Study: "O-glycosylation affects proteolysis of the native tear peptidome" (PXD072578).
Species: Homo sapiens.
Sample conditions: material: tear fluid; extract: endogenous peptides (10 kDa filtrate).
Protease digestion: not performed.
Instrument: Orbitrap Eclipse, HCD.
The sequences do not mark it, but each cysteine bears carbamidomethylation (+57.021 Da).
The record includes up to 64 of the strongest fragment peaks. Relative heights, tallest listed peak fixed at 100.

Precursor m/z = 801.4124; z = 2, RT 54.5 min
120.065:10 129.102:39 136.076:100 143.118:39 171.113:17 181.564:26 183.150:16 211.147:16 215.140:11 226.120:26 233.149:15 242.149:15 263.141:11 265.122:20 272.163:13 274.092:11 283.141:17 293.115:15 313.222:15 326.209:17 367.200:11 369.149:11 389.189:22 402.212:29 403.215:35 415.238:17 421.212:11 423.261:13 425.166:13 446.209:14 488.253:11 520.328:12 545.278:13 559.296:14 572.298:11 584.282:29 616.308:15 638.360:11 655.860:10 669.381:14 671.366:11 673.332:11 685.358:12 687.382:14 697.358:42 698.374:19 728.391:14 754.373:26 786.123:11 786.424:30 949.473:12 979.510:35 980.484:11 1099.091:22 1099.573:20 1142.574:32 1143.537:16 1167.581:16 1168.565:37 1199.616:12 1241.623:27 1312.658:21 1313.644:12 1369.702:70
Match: YEKYLGPQYVAGIT, 99%
Modified residues: none
Molecular formula: C76H112N16O22
Calculated mass: 1600.8137 Da
Precursor mass error: -2.2 ppm
Share of listed intensity explained: 39%
Bond coverage: 10 of 13
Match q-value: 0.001
Precursor neutral mass: 1600.810 Da
Explained peaks:
Y immonium	136.076
b12	1369.702
b5	697.358
b9	1142.574
b4	584.282
b10	1241.623
b6	754.373
b11	1312.658
a2	265.122
internal-GPQ	283.141
b2	293.115
y2	233.149
internal-AGI	242.149
internal-PQYVAG	616.308
y3-H2O	272.163
b3	421.212
y2-H2O	215.140
internal-PQYV	488.253
y1	120.065